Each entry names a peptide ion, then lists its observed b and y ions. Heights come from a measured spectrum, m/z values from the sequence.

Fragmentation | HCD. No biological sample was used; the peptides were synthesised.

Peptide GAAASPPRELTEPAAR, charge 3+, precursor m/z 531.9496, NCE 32
<pre>
129.066 21 "b2"
175.119 5 "y1"
200.103 30 "b3"
207.627 4 "y4++"
271.140 6 "b4"
358.172 4 "b5"
414.246 23 "y4"
521.786 2 "y9++"
526.280 6 "b11++"
543.289 2 "y5"
570.312 15 "y10++"
618.838 90 "y11++"
644.336 4 "y6"
662.354 100 "y12++"
697.873 65 "y13++"
733.392 50 "y14++"
886.463 1 "y8"
</pre>

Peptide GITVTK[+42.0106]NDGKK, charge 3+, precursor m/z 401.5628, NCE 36
<pre>
147.113 97 "y1"
171.113 45 "b2"
272.160 60 "b3"
275.208 16 "y2"
332.229 67 "y3"
366.206 15 "y6++"
371.229 25 "b4"
416.730 28 "y7++"
447.256 36 "y4"
466.264 5 "y8++"
561.299 79 "y5"
731.405 41 "y6"
832.452 100 "y7"
</pre>

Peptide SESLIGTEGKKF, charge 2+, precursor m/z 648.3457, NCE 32
<pre>
166.086 4 "y1"
217.082 62 "b2"
294.181 19 "y2"
304.114 70 "b3"
355.198 1 "y6++"
383.708 2 "y7++"
417.198 26 "b4"
422.276 5 "y3"
440.250 8 "y8++"
479.298 17 "y4"
496.792 4 "y9++"
530.282 5 "b5"
540.308 17 "y10++"
604.830 3 "y11++"
608.340 8 "y5"
709.388 12 "y6"
766.409 100 "y7"
879.493 55 "y8"
992.578 12 "y9"
1079.609 27 "y10"
</pre>

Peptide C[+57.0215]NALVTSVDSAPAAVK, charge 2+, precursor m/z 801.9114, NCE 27
<pre>
147.113 8 "y1"
246.181 3 "y2"
275.081 27 "b2"
317.218 4 "y3"
346.118 83 "b3"
459.202 45 "b4"
485.308 26 "y5"
556.345 3 "y6"
558.270 18 "b5"
643.377 8 "y7"
659.318 6 "b6"
758.404 21 "y8"
845.419 4 "b8"
857.473 14 "y9"
944.505 32 "y10"
1045.552 100 "y11"
1118.515 2 "b11"
1144.621 52 "y12"
1257.705 17 "y13"
1328.742 12 "y14"
</pre>

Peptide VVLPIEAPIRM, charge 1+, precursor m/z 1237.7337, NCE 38
<pre>
199.144 76 "b2"
306.159 15 "y2"
312.228 26 "b3"
409.281 19 "b4"
516.296 37 "y4"
587.333 100 "y5"
716.376 8 "y6"
722.445 9 "b7"
926.513 14 "y8"
1039.597 6 "y9"
1088.683 9 "b10"
</pre>

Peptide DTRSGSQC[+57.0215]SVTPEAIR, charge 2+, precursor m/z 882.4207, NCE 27
<pre>
175.119 7 "y1"
359.240 5 "y3"
373.183 2 "b3"
585.336 4 "y5"
686.383 2 "y6"
738.823 3 "b14++"
774.383 1 "y14++"
824.907 100 "y15++"
872.484 2 "y8"
1032.514 2 "y9"
1078.458 2 "b10"
1179.506 4 "b11"
1304.626 1 "y12"
1391.658 3 "y13"
1405.601 4 "b13"
1589.722 3 "b15"
</pre>